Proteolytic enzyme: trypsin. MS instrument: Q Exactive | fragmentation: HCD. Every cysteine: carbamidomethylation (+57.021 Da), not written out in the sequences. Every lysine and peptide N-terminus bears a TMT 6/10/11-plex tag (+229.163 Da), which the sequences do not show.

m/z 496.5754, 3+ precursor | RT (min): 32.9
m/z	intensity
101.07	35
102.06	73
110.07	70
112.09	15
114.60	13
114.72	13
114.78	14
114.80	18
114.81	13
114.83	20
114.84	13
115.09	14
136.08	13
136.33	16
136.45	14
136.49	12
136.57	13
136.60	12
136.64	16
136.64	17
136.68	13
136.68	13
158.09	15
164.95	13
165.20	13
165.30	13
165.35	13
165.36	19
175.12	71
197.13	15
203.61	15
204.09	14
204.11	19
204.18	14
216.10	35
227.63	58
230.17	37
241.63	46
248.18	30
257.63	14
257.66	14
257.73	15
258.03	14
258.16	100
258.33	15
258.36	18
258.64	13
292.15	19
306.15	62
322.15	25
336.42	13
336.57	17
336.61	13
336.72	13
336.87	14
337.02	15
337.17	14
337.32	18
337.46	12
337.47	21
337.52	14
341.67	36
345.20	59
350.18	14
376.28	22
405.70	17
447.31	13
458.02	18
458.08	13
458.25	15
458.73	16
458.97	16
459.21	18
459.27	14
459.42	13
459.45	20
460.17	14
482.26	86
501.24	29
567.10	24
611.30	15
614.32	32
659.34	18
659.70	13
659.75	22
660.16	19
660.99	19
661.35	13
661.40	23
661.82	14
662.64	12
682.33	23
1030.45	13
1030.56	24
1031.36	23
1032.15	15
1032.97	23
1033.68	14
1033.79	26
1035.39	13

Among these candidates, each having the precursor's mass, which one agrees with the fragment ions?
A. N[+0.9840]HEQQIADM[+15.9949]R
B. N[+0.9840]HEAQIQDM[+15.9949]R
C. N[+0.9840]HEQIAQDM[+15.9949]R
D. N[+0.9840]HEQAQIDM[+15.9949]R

B fits best. Matched b and y fragment ions: 7 for A, 10 for B, 7 for C and 8 for D.

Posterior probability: 99%
Matched peaks: Imm-Q = 101.07; Imm-E = 102.06; Imm-H = 110.07; Imm-R-NH3 = 112.09; y1-NH3 = 158.09; y1 = 175.12; whole tag = 230.17; b2^2+ = 241.63; y2-CH4SO = 258.16; b3^2+ = 306.15; y2 = 322.15; b4^2+ = 341.67; b1 = 345.20; b5^2+ = 405.70; b2 = 482.26; y4-CH4SO = 501.24; b3 = 611.30; y5-CH4SO = 614.32; b4 = 682.33